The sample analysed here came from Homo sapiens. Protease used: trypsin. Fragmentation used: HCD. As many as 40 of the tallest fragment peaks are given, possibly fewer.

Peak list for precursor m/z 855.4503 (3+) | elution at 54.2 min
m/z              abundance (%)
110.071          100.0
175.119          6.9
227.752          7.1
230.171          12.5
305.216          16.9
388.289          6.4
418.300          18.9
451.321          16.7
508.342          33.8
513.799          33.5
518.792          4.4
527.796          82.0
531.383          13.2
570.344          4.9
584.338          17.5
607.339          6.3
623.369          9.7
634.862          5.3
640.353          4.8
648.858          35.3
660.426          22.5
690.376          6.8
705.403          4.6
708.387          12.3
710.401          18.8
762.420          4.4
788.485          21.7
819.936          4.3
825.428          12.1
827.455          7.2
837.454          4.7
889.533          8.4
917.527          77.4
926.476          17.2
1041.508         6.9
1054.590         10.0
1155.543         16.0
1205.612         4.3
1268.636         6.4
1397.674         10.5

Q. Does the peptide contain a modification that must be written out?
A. Yes: a TMTpro tag on the N-terminus and a TMTpro tag on K17.

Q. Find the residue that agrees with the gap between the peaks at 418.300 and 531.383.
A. The gap is 113.083, which matches leucine or isoleucine (L/I), residue mass 113.084.

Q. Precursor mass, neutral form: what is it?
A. 2563.329 Da, the result of (m/z minus 1.00728) times 3.

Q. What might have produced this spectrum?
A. (tmtpro)-LLEQEHIEINDTDSDGK(tmtpro)
Posterior probability: 99%

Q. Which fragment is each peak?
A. 110.07 H immonium | 305.22 tag ion | 418.30 b1 | 451.32 y1 | 508.34 y2 | 518.79 b6-H2O++ | 527.80 b6++ | 531.38 b2 | 584.34 b7++ | 623.37 y3 | 640.35 b8-NH3++ | 648.86 b8++ | 660.43 b3 | 705.40 b9++ | 710.40 y4 | 762.42 b10++ | 788.49 b4 | 819.94 b11++ | 825.43 y5 | 889.53 a5 | 917.53 b5 | 926.48 y6 | 1041.51 y7 | 1054.59 b6 | 1155.54 y8 | 1268.64 y9 | 1397.67 y10